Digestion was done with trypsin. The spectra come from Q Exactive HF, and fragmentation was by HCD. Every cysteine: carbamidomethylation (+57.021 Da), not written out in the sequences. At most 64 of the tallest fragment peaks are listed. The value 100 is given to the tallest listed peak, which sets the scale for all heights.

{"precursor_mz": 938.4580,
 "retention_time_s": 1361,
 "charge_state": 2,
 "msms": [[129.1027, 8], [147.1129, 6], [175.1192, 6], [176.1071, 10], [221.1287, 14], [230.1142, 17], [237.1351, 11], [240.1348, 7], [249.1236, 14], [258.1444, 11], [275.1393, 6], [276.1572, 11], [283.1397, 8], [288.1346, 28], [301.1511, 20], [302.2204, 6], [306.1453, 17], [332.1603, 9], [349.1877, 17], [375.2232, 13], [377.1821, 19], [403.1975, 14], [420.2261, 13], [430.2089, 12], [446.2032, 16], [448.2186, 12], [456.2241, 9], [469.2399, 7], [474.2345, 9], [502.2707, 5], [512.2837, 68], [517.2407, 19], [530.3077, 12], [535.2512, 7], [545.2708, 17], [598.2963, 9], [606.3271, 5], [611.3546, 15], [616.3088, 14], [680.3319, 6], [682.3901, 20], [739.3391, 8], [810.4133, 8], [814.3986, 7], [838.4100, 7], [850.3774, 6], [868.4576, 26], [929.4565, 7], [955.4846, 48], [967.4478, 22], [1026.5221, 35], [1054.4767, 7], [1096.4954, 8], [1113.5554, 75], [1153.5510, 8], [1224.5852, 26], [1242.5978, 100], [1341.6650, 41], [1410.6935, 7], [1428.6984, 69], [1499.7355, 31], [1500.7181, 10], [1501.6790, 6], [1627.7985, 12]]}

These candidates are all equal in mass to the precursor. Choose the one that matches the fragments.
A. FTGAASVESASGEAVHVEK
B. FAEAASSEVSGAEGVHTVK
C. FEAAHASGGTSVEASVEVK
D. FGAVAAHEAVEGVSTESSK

The answer is A.

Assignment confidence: 0.99
Peaks accounted for: 1242.60 (y12), 1113.56 (y11), 1428.70 (y14), 512.28 (y4), 955.48 (y9), 1341.67 (y13), 1026.52 (y10), 1499.74 (y15), 288.13 (b3-H2O), 868.46 (y8), 1224.59 (y12-H2O), 301.15 (internal TGAA), 682.39 (y6), 517.24 (b6-H2O), 377.18 (b4), 230.11 (internal TGA), 306.15 (b3), 349.19 (a4), 611.35 (y5), 221.13 (a2), 616.31 (b7-H2O), 249.12 (b2), 375.22 (y3), 420.23 (a5), 448.22 (b5), 1627.80 (y17), 430.21 (b5-H2O), 237.14 (internal VH), 276.16 (y2), 258.14 (y2-H2O), 129.10 (y1-H2O), 469.24 (y9-H2O++), 1410.69 (y14-H2O), 929.46 (parent-H2O++), 535.25 (b6), 814.40 (y17++), 147.11 (y1)